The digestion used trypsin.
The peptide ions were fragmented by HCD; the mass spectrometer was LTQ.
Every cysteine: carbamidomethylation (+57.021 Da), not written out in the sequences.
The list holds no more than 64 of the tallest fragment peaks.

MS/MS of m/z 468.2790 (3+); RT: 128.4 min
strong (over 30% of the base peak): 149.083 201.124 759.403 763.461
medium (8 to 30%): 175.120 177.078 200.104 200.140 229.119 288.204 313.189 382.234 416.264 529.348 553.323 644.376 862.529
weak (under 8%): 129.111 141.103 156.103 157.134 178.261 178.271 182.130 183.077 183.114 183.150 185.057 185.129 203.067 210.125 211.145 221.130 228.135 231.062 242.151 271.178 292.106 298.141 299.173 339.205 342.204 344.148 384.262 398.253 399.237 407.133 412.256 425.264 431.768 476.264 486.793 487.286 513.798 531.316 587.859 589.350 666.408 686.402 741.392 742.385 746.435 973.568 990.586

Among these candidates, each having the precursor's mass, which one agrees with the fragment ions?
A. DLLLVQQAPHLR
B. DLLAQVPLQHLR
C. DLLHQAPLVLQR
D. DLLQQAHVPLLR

Answer: B

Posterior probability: 0.99
Peak annotations: y6 = 763.461, a2 = 201.124, internal AQ = 200.104, y6++ = 382.234, b2 = 229.119, internal LAQ = 313.189, y7 = 862.529, y1 = 175.120, y2 = 288.204, y4 = 553.323, internal QV-CO = 200.140, y7++ = 431.768, y5 = 666.408, y3 = 425.264, internal PLQH = 476.264, y8-NH3++ = 487.286, internal LA = 185.129, internal AQV = 299.173, internal LA-CO = 157.134, b3 = 342.204, internal PL-CO = 183.150, y9++ = 531.316, internal QV = 228.135, y6-NH3 = 746.435, y8 = 990.586, internal PL = 211.145, internal PLQ = 339.205, y10++ = 587.859, y8-NH3 = 973.568, internal LQ = 242.151, internal LAQV = 412.256, y2-NH3 = 271.178, internal PLQHL = 589.350